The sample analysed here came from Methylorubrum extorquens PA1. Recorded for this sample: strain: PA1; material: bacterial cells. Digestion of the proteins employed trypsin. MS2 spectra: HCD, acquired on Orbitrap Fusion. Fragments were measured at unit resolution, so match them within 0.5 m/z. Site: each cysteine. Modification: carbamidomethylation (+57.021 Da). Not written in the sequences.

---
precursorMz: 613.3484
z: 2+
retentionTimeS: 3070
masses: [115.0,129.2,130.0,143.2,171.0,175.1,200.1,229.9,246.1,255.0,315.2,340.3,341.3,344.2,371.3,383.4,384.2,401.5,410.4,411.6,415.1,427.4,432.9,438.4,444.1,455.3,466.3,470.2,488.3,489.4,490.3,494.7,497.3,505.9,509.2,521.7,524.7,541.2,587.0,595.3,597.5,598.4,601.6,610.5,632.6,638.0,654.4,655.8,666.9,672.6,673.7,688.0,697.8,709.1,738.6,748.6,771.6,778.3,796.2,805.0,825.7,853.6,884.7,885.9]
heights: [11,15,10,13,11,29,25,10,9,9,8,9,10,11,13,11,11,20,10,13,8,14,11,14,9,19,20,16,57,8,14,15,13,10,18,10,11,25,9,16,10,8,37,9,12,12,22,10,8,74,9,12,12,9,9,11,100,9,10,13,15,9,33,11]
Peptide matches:
  AAAQLVALSPER: 99%
Modifications: none
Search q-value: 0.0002
Observed mass: 1224.682 Da
Order taken from the database: A3-Q4, P10-R12
Labelled peaks: 771.6 (y7) | 672.6 (y6) | 488.3 (y4) | 601.6 (y5) | 884.7 (y8) | 401.5 (y3) | 455.3 (b5) | 825.7 (b9) | 438.4 (b5-NH3) | 427.4 (a5) | 143.2 (b2) | 383.4 (y3-H2O) | 885.9 (y8 isotope) | 738.6 (b8) | 673.7 (y6 isotope) | 489.4 (y4 isotope)